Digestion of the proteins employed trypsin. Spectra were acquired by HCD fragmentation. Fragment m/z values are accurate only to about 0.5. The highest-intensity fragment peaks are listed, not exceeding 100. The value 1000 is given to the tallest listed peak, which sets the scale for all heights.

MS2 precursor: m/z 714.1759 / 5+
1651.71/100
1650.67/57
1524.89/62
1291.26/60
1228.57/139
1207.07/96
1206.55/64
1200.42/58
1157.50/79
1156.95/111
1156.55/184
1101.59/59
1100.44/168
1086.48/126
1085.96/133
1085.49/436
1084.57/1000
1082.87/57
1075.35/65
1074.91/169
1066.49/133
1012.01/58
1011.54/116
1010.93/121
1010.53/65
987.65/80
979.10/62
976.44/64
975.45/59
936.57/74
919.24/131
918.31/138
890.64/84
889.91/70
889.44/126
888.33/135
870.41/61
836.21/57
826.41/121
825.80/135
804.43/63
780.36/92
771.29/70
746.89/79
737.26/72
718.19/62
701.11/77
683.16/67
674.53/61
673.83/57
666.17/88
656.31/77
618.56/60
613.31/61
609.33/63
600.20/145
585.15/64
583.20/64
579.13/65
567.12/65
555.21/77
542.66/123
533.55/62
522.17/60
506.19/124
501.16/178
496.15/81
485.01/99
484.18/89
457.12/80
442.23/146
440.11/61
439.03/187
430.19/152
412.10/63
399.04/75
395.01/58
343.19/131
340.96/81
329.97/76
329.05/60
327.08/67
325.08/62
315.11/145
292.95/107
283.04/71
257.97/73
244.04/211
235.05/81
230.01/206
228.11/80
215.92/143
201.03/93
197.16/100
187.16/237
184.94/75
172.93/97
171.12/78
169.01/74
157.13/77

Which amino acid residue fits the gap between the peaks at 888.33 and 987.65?
Gap: 99.32 | Match: valine (V) | Residue mass: 99.07

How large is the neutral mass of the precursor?
3565.843 Da = 5 × (m/z − 1.00728).

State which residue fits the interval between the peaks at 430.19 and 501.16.
The distance between the peaks is 70.97, which fits the residue mass of alanine (A), 71.04.

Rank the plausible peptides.
- NEADAVTLDGGLVYEAGLKPNNLKPVVAEFHGTK | very high

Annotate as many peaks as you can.
| m/z | ion |
|---|---|
| 442.23 | y4 |
| 718.19 | y6 |
| 888.33 | y8 |
| 987.65 | y9 |
| 1084.57 | y10 |
| 826.41 | y15^2+ |
| 1010.93 | y19^2+ |
| 1074.91 | y20^2+ |
| 1156.95 | y21^2+ |
| 244.04 | b2 |
| 315.11 | b3 |
| 430.19 | b4 |
| 501.16 | b5 |
| 600.20 | b6 |
| 1156.55 | b12 |
| 870.41 | y8-H2O |
| 1524.89 | y29-H2O^2+ |
| 412.10 | b4-H2O |
| 484.18 | b5-NH3 |
| 583.20 | b6-NH3 |
| 1085.49 | y10 isotope |

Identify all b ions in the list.
b2, b3, b4, b5, b6 and b12.

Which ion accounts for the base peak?
Assignment for m/z 1084.57: y10, i.e. the last 10 residues (PVVAEFHGTK), charge 1+.

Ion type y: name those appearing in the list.
y4, y6, y8, y9, y10, y15, y19, y20 and y21.

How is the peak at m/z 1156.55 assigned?
m/z 1156.55 is identified as b12, representing the first 12 residues (NEADAVTLDGGL), charge 1+.